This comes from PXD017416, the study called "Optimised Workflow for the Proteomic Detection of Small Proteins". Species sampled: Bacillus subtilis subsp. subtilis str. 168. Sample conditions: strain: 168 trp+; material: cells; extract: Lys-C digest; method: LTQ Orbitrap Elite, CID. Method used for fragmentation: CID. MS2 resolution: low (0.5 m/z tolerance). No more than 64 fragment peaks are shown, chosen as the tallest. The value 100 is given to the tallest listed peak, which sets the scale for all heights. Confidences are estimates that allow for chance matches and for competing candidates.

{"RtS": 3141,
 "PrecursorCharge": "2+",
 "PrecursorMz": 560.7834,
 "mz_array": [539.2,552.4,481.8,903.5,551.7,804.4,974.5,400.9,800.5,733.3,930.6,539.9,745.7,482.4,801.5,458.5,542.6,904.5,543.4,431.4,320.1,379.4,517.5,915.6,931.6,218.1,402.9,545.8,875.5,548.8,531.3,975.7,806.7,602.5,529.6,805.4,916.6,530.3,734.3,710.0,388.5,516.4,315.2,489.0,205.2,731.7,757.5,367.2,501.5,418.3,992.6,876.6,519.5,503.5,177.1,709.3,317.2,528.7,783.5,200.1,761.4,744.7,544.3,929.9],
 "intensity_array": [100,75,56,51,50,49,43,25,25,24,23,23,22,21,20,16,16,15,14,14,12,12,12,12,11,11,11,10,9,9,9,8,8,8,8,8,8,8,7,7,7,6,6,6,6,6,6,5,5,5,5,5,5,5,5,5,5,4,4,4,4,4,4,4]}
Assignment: [+43.0058]-DRGMVMAVAK
Reliability: 0.40
Other contenders: something else (confidence 0.60)
Neutral mass: 1119.552 Da
Peak assignments:
y2-H2O 200.1
y2 218.1
b2 315.2
y3 317.2
b7²⁺ 402.9
y9²⁺ 481.8
y5 519.5
precursor-H2O²⁺ 551.7
b5 602.5
b6 733.3
b6 13C 734.3
b7 804.4
b7 13C 805.4
y8 806.7
a8 875.5
b8 903.5
b8 13C 904.5
b9 974.5
b9 13C 975.7